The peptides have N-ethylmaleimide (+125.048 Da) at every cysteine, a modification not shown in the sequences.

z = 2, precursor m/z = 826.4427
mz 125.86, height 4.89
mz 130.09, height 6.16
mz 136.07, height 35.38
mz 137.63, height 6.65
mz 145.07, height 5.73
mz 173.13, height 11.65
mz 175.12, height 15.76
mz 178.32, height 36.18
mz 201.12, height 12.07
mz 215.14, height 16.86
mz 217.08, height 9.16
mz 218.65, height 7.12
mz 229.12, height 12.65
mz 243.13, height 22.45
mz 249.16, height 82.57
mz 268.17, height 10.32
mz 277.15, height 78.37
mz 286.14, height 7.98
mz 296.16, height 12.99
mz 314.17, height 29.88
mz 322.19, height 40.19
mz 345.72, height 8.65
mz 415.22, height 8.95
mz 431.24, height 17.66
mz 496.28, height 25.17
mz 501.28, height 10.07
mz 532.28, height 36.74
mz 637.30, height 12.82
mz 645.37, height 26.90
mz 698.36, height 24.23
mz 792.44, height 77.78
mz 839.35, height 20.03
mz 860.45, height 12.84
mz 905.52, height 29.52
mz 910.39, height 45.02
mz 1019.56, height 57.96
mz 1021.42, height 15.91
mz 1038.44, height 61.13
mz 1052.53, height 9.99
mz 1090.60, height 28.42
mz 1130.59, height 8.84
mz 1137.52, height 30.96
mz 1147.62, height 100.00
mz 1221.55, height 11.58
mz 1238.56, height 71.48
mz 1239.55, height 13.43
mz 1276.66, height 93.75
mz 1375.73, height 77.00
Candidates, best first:
1. YIVEGANLFITQGAR - 99%
Molecular formula: C75H118N20O22
Monoisotopic mass: 1650.8730 Da
Mass error: -1.3 ppm
Backbone bonds with an ion: 11 of 14
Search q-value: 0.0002
Measured neutral mass: 1650.871 Da
Labelled peaks: 136.07: Imm-Y, 175.12: y1, 201.12: VE-CO internal, 215.14: IT internal, 229.12: VE internal, 249.16: a2, 277.15: b2, 286.14: VEG internal, 431.24: y4, 532.28: y5, 645.37: y6, 792.44: y7, 860.45: b8, 905.52: y8, 1019.56: y9, 1090.60: y10, 1130.59: y11-NH3, 1147.62: y11, 1276.66: y12, 1375.73: y13
Probably mixed in: ELAVTVQASDEADFR, charge 2, m/z 825.90; its peaks: 243.13: b2, 314.17: b3, 322.19: y2, 839.35: y7, 910.39: y8, 1038.44: y9, 1137.52: y10, 1238.56: y11

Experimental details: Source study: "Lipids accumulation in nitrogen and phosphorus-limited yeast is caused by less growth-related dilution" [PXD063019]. Species in the dataset: Yarrowia lipolytica and Rhodotorula toruloides. Conditions of this sample: strain: IFO0880; material: cells; method: label-free data-dependent acquisition, Orbitrap Fusion Lumos. Digestion enzyme: trypsin. Fragmented using HCD.